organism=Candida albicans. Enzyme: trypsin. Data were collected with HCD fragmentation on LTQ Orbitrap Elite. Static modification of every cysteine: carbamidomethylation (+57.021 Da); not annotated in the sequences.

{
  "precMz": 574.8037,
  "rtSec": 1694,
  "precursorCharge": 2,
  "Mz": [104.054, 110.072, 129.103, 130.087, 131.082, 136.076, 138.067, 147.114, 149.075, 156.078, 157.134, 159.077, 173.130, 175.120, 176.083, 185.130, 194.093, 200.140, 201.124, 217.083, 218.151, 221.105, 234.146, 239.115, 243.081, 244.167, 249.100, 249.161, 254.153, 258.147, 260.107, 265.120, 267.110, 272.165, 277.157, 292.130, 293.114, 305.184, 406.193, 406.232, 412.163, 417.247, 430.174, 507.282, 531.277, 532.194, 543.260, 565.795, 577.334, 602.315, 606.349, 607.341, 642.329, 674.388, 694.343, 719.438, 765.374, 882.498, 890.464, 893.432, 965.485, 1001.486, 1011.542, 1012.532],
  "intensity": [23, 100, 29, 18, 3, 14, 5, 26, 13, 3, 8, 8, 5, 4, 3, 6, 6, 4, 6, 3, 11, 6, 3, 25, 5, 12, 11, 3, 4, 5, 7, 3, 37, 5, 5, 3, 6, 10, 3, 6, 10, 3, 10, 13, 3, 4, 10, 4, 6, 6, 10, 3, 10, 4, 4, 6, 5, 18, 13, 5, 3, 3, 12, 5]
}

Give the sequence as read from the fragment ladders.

Neutral precursor mass: 1147.593 Da, from m/z 574.8037 at charge 2+.

y series (read from the C-terminus; start 19.018, water plus a proton):
y1 147.114: +128.096 = K
y2 218.151: +71.037 = A
y3 305.184: +87.033 = S
y4 406.232: +101.048 = T
y5 507.282: +101.050 = T
y6 606.349: +99.067 = V
y7 719.438: +113.089 = L/I
y8 882.498: +163.060 = Y
y9 1011.542: +129.044 = E
Gap from the last y ion to MH+: 137.06 = H

Start at 1.007 (a proton) and follow the b series from the N-terminus:
b2 267.110: +266.103 = perhaps E + H (order unknown)
b3 430.174: +163.064 = Y
b4 543.260: +113.086 = L/I
b5 642.329: +99.069 = V

It matches HEYIVTTSAK, which is 1147.587 Da by calculation. Note that the steps do not separate L from I.

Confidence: very high, 99%
Labelled peaks: [(110.07, "immonium H"), (267.11, "b2+"), (129.10, "y1-H2O+"), (147.11, "y1+"), (239.12, "a2+"), (130.09, "y1-NH3+"), (882.50, "y8+"), (136.08, "immonium Y"), (507.28, "y5+"), (1011.54, "y9+"), (218.15, "y2+"), (249.10, "b2-H2O+"), (430.17, "b3+"), (305.18, "y3+"), (543.26, "b4+"), (412.16, "b3-H2O+"), (606.35, "y6+"), (642.33, "b5+"), (159.08, "int(SA)"), (293.11, "int(EY)"), (406.23, "y4+"), (201.12, "y2-NH3+"), (719.44, "y7+"), (277.16, "int(YI)"), (565.80, "parent-H2O++"), (200.14, "y2-H2O+"), (265.12, "int(EY-CO)"), (249.16, "int(YI-CO)"), (131.08, "int(SA-CO)")]